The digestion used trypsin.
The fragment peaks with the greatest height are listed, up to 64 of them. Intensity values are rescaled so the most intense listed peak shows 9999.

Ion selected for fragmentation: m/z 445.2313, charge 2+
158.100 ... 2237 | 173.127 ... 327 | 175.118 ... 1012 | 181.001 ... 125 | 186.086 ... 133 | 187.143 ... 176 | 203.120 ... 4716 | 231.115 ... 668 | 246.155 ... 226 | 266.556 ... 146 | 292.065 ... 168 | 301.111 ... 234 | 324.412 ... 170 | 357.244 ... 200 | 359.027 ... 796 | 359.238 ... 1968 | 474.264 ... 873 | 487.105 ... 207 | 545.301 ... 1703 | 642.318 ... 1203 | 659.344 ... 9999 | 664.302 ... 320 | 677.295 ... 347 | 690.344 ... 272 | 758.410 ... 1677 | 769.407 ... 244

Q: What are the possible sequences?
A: MVNADLAR
ID confidence: 0.99

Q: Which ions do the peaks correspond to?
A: y6 659.344; a2 203.120; y3 359.238; y5 545.301; y7 758.410; y6-17 642.318; y1 175.118; y4 474.264; b2 231.115; int NAD 301.111; y2 246.155; int NA 186.086

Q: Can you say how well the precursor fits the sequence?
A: Calculated m/z 445.2316 implies an error of -0.8 ppm.